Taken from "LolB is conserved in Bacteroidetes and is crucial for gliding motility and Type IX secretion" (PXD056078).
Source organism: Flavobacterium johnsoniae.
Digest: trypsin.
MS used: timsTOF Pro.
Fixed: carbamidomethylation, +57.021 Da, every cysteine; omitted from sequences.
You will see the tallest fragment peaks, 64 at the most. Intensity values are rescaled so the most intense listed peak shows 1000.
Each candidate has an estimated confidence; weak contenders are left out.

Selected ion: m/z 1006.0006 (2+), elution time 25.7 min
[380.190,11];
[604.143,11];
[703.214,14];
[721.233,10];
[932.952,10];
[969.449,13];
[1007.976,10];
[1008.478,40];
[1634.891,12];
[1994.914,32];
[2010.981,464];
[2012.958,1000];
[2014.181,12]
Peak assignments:
2010.981 parent
380.190 b3
932.952 b16 2+
Peptide: ELHGQCMITPQAQQEIK, toss-up